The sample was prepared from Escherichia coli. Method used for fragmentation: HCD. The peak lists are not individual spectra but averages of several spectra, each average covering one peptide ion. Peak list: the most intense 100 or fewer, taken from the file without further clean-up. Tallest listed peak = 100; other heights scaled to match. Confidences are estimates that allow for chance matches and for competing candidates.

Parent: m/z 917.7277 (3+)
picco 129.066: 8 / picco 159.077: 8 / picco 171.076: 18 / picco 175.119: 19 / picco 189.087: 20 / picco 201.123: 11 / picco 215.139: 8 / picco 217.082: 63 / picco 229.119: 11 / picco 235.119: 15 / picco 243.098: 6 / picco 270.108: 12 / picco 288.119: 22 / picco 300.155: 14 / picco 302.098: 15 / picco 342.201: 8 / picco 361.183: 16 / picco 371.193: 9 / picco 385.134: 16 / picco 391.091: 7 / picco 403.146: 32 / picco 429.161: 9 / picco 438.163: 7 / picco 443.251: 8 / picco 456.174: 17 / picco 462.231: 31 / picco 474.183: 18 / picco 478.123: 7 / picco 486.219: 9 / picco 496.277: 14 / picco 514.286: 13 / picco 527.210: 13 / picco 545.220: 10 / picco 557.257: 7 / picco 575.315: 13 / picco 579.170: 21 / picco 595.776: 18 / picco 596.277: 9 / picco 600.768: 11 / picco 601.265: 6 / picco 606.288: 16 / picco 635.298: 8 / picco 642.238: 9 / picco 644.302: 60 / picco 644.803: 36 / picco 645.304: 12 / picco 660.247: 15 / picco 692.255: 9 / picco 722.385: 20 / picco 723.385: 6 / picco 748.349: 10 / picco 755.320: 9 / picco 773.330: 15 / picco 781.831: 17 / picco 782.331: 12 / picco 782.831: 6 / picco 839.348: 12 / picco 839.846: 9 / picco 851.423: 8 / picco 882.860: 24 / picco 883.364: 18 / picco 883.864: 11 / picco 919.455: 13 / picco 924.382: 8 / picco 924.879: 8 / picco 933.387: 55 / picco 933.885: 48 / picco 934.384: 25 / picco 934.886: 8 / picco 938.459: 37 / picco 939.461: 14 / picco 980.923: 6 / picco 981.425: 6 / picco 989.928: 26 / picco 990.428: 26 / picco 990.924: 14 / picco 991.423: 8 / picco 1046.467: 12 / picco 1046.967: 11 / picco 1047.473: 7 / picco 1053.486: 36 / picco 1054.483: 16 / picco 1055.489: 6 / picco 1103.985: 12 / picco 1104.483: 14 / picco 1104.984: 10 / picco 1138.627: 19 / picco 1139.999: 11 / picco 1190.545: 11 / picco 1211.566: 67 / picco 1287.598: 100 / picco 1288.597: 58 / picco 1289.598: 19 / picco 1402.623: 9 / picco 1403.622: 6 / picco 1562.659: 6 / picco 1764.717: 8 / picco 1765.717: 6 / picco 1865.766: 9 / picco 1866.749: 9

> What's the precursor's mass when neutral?
Evaluating 3 × (m/z − 1.00728) gives 2750.161 Da.

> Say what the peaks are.
y1 +R = 175.119, y3 +GE = 361.183, y4 +T = 462.231, y5 +I = 575.315, y6 +F = 722.385, y7 +E = 851.423, y8 +S = 938.459, y9 +D = 1053.486, y10 +H = 1190.545, y10^2 = 595.776, y11 +P = 1287.598, y11^2 = 644.302, y12 +D = 1402.623, y13 +C[+57.0215] = 1562.659, y13^2 = 781.831, y14^2 +D = 839.348, y15 +S = 1764.717, y15^2 = 882.860, y16 +T = 1865.766, y16^2 = 933.387, y17^2 +I = 989.928, y18^2 +L = 1046.467, y19^2 +D = 1103.985, b2 +TD = 217.082, b3 +A = 288.119, b4 +D = 403.146, b5 +A = 474.183, b6 +A = 545.220, b7 +D = 660.247, b8 +L = 773.330, y11-H2O^2 = 635.298, y16-H2O^2 = 924.382, y17-H2O^2 = 980.923, b3-H2O = 270.108, b4-H2O = 385.134, b5-H2O = 456.174, b6-H2O = 527.210, b7-H2O = 642.238, b8-H2O = 755.320, a2 = 189.087, TG internal = 159.077, DL-CO internal = 201.123, IT internal = 215.139, DL internal = 229.119, PH internal = 235.119, ADL internal = 300.155, DAD internal = 302.098, DLI internal = 342.201, AADL internal = 371.193, DC[+57.0215]D internal = 391.091, DLIT internal = 443.251, SDC[+57.0215]D internal = 478.123, y10^2 M+1 = 596.277, y11^2 M+1 = 644.803, y11^2 M+2 = 645.304, y6 M+1 = 723.385, y13^2 M+1 = 782.331, y13^2 M+2 = 782.831, y14^2 M+1 = 839.846, y15^2 M+1 = 883.364, y15^2 M+2 = 883.864, y16-H2O^2 M+1 = 924.879, y16^2 M+1 = 933.885, y16^2 M+2 = 934.384, y16^2 M+3 = 934.886, y8 M+1 = 939.461, y17-H2O^2 M+1 = 981.425, y17^2 M+1 = 990.428, y17^2 M+2 = 990.924, y17^2 M+3 = 991.423, y18^2 M+1 = 1046.967, y18^2 M+2 = 1047.473, y9 M+1 = 1054.483, y9 M+2 = 1055.489, y19^2 M+1 = 1104.483, y19^2 M+2 = 1104.984, y11 M+1 = 1288.597, y11 M+2 = 1289.598, y12 M+1 = 1403.622, y15 M+1 = 1765.717, y16 M+1 = 1866.749

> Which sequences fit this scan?
TDADAADLITSDC[+57.0215]DPHDSEFITGER
Assignment confidence: 99%
Lower-ranked matches: none

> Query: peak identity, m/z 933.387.
Ion y16^2 is the peak at m/z 933.387: the last 16 residues (TSDCDPHDSEFITGER), charge 2+.

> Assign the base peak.
m/z 1287.598 represents y11, namely the last 11 residues (PHDSEFITGER), charge 1+.